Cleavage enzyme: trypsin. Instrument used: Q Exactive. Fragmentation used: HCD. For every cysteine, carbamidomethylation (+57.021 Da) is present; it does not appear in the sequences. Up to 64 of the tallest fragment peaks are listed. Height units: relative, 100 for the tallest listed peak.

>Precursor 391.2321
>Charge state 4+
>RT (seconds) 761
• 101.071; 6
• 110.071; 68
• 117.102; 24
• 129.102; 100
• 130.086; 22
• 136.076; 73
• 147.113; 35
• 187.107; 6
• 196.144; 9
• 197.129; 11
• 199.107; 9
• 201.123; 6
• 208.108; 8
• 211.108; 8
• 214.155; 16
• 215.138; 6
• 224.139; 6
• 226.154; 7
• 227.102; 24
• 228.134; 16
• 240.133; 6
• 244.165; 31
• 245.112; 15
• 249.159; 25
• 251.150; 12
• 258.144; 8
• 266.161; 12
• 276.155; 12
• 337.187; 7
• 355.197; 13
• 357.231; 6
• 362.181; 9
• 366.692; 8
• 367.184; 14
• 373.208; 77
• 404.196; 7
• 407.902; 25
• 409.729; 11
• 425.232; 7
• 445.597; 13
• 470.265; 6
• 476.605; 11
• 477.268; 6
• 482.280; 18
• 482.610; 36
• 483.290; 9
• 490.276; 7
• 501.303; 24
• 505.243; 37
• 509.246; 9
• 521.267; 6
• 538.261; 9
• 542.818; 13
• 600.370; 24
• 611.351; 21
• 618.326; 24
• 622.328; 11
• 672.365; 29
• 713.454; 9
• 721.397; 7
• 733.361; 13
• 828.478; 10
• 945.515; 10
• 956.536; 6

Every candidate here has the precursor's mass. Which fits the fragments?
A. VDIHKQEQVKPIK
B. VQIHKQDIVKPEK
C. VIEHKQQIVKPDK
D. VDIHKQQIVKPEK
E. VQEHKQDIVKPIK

The answer is B.

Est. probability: 0.99
Fragment annotation:
| m/z | ion |
|---|---|
| 101.07 | imm Q |
| 110.07 | imm H |
| 129.10 | y1-H2O |
| 130.09 | y1-NH3 |
| 147.11 | y1 |
| 187.11 | y3^2 |
| 211.11 | b2-NH3 |
| 228.13 | b2 |
| 258.14 | y2-H2O |
| 276.16 | y2 |
| 355.20 | y3-H2O |
| 357.23 | y6^2 |
| 373.21 | y3 |
| 407.90 | y10^3 |
| 425.23 | b7^2 |
| 445.60 | y11^3 |
| 470.27 | y8-NH3^2 |
| 483.29 | y4-H2O |
| 501.30 | y4 |
| 509.25 | internal HKQD |
| 542.82 | y9^2 |
| 600.37 | y5 |
| 611.35 | y10^2 |
| 713.45 | y6 |
| 828.48 | y7 |
| 945.52 | b8-NH3 |
| 956.54 | y8 |